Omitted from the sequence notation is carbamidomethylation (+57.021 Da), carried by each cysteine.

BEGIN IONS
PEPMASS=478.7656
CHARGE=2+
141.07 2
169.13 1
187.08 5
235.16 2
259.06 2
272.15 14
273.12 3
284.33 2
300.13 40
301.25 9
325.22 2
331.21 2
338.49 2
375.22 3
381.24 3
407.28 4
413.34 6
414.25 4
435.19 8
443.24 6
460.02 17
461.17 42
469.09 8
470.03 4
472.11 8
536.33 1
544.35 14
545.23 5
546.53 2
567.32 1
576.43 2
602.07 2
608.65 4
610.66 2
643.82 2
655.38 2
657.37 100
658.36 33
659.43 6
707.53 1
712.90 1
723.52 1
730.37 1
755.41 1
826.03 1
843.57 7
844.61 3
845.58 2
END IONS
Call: LWLYFSK [0.98]
PTMs: none | Monoisotopic mass: 955.5167 Da | Error: -0.1 ppm | Bonds covered: 4 of 6
Peak identities:
381.24 → y3
544.35 → y4
657.37 → y5
843.57 → y6
300.13 → b2
413.34 → b3
272.15 → a2
545.23 → y4 13C
658.36 → y5 13C
844.61 → y6 13C

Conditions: Species: Populus tremula x Populus alba. Protease for the digest: trypsin. The spectra were recorded on LTQ Orbitrap Velos. The fragment scans are low resolution (about ±0.5 m/z).